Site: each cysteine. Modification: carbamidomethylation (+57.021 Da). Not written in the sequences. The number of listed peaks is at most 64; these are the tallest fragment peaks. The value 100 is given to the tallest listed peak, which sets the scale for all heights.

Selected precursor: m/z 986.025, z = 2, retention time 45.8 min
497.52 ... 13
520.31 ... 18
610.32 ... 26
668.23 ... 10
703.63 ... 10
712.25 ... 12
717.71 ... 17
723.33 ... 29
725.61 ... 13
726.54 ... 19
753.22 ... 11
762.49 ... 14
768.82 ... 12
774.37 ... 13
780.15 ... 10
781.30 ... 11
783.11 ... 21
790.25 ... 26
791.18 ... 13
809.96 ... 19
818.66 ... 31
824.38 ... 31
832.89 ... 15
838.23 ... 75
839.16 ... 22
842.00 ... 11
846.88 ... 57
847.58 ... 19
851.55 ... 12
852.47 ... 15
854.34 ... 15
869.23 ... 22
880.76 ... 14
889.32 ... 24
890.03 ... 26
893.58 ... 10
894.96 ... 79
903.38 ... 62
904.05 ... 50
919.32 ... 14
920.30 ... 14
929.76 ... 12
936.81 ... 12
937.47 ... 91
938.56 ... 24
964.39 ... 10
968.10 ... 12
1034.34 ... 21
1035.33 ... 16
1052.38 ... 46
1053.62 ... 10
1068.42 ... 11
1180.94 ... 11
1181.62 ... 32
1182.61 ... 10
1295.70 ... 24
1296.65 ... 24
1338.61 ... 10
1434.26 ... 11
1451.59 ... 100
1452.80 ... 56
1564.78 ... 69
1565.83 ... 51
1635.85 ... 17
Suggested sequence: IPAAEKIDVDENGVIAGLF (confident)
Modifications: none | Formula: C89H143N21O29 | Explained intensity: 57% | Protein match: formate--tetrahydrofolate ligase (FXB42_14580, A0A5D0WIA0) | Species: Acetobacterium wieringae | Residues whose order the peaks leave open: I1-K6, G13-V14
Matched peaks: 1451.59: b14+, 937.47: b9+, 838.23: b8+, 1564.78: b15+, 903.38: b18++, 846.88: b17++, 1565.83: b15+ isotope, 1052.38: b10+, 1181.62: b11+, 818.66: b16++, 723.33: b7+, 610.32: b6+, 790.25: y8+, 938.56: b9+ isotope, 1295.70: b12+, 1296.65: b12+ isotope, 839.16: b8+ isotope, 1034.34: y10+, 726.54: b14++, 520.31: y5+, 1635.85: b16+, 1035.33: y10+ isotope, 919.32: y9+, 791.18: y8+ isotope, 1182.61: b11+ isotope

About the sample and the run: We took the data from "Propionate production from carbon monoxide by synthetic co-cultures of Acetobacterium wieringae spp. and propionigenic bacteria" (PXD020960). Organisms in this study: Acetobacterium wieringae and Anaerotignum neopropionicum DSM 3847. Recorded for this sample: strain: Acetobacterium wieringae strain JM + Anaerotignum neopropionicum DSM 3847; material: cell pellet; treatment: carbon monoxide with 20 mM acetate; medium: basal medium with 1 mM formate, 0.1 g/L yeast extract, 20 mM acetate, CO/N2/CO2 (50:30:20) headspace; time: day 4; extract: SDS lysate, in-gel trypsin digest; fraction: gel slice 1. Enzymatic digestion was performed using trypsin. The mass spectrometer used was LTQ Orbitrap, with CID as the fragmentation method. Fragment tolerance: 0.5 m/z.